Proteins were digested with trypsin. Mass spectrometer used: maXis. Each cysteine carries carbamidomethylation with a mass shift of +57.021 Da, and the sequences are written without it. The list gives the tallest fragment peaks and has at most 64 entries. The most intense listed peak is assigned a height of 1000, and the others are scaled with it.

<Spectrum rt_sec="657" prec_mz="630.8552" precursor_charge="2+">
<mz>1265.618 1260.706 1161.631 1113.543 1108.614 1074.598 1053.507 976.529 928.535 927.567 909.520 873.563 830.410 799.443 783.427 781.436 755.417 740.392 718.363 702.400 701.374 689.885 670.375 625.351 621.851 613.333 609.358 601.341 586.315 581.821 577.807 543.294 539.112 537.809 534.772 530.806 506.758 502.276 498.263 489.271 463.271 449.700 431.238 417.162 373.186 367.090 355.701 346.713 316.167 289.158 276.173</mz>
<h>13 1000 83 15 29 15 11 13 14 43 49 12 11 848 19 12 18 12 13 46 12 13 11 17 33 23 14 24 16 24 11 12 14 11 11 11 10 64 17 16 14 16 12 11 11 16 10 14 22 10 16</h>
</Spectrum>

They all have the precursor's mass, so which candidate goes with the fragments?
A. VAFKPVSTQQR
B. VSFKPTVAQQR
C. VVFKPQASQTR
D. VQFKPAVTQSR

VSFKPTVAQQR, choice B. The counts of b and y ions that match are 2 for A, 8 for B, 1 for C and 1 for D.

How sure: 99%
Fragment ions: 276.173 internal FK, 316.167 b3-H2O+, 431.238 y3+, 502.276 y4+, 537.809 y9++, 601.341 y5+, 621.851 precursor-H2O++, 702.400 y6+, 781.436 y7-H2O+, 799.443 y7+, 909.520 y8-H2O+, 1074.598 y9+, 1161.631 y10+, 1260.706 precursor+